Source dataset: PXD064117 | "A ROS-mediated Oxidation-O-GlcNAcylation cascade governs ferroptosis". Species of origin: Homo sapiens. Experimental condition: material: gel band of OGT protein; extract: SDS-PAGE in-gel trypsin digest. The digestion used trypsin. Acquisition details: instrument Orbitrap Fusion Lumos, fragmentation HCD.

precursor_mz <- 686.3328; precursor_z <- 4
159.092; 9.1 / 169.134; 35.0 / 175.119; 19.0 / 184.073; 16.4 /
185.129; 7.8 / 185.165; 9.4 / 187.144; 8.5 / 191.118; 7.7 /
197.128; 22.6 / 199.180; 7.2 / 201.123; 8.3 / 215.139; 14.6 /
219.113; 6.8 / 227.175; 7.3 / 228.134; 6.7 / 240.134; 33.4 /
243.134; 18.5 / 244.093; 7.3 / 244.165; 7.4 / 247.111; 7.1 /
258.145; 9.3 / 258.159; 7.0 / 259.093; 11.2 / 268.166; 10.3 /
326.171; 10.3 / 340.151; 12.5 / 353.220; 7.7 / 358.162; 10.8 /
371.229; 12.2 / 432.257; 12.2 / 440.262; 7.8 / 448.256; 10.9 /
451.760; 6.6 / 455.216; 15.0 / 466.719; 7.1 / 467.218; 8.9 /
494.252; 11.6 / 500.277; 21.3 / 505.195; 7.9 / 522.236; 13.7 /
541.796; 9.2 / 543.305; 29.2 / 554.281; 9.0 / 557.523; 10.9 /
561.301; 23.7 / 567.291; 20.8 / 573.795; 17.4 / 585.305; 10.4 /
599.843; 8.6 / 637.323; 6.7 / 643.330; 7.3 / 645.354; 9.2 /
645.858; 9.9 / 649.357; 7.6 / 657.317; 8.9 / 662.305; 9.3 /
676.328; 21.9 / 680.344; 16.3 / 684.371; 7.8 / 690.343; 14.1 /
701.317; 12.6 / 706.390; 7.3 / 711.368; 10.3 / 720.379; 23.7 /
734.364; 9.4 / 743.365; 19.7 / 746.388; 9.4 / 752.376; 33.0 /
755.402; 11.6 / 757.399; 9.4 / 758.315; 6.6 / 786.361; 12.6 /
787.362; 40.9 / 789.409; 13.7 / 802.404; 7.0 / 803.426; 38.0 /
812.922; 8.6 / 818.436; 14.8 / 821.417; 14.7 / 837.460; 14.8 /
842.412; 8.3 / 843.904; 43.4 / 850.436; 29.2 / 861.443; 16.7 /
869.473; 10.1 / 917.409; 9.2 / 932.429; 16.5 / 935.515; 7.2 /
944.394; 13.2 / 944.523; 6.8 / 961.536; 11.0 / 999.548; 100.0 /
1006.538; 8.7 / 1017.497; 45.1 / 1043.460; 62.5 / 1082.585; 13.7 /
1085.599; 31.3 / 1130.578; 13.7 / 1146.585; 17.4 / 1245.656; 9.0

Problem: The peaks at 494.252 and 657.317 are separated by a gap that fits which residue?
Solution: They sit 163.065 apart, and that matches tyrosine (Y) (residue mass 163.063).

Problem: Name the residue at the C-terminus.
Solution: Arginine, written R.

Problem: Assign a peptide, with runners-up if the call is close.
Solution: VWAHYEEQPVEEVM(+15.99)PVLEEKER (secure)

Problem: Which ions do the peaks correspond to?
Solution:
mz,ion
175.119,y1
432.257,y3
561.301,y4
690.343,y5
803.426,y6
999.548,y8
500.277,y8++
1146.585,y9
573.795,y9++
1245.656,y10
752.376,y12++
850.436,y14++
567.291,y14+++
494.252,b4
657.317,b5
786.361,b6
1043.460,b8
522.236,b8++
1082.585,y9-CH4SO
541.796,y9-CH4SO++
720.379,y12-CH4SO++
743.365,y12-H2O++
818.436,y14-CH4SO++
258.159,a2
326.171,internal PVE
340.151,internal VEE-H2O
358.162,internal VEE
455.216,internal PVEE
505.195,internal EEVM(+15.99)
554.281,internal PVEEV
701.317,internal PVEEVM(+15.99)
159.092,imm. W